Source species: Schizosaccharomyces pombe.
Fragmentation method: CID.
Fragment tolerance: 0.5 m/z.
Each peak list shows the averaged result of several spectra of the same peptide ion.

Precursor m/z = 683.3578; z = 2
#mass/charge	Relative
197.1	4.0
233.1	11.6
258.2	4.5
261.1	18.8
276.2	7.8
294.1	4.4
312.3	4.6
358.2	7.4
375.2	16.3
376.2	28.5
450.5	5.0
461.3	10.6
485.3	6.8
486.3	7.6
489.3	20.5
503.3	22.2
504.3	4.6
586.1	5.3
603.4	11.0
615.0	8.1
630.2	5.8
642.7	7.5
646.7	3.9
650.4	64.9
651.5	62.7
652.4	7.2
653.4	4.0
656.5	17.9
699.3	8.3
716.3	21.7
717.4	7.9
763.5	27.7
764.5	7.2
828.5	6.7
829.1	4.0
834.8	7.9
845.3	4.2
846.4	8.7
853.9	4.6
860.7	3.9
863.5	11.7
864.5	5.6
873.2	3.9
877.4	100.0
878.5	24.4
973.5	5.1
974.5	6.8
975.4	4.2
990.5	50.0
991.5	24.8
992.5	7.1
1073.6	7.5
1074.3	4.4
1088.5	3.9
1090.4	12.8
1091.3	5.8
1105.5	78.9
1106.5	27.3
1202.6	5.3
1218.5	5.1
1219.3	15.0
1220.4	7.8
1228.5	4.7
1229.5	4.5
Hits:
1) M[Oxidation]LDINLFQVEK | 99%
Mods: oxidation on M1 | Calculated mass: 1364.7010 Da | Bonds covered: 8 of 10 | Protein: Serine--tRNA ligase, cytoplasmic (SPAC29A4.15, O14018) | Species: Schizosaccharomyces pombe | Stretches of unproven order: M1-L2, E10-K11
Fragment assignments:
276.2: y_2
375.2: y_3
503.3: y_4
650.4: y_5
763.5: y_6
877.4: y_7
990.5: y_8
1105.5: y_9
261.1: b_2
376.2: b_3
489.3: b_4
603.4: b_5
716.3: b_6
863.5: b_7
1090.4: b_9
258.2: y_2-H2O
485.3: y_4-H2O
486.3: y_4-NH3
1088.5: y_9-NH3
586.1: b_5-NH3
699.3: b_6-NH3
845.3: b_7-H2O
846.4: b_7-NH3
974.5: b_8-NH3
1073.6: b_9-NH3
1202.6: b_10-NH3
233.1: a_2
461.3: a_4
504.3: y_4 iso1
717.4: b_6 iso1
764.5: y_6 iso1
864.5: b_7 iso1
878.5: y_7 iso1
975.4: b_8-NH3 iso1
1091.3: b_9 iso1
1106.5: y_9 iso1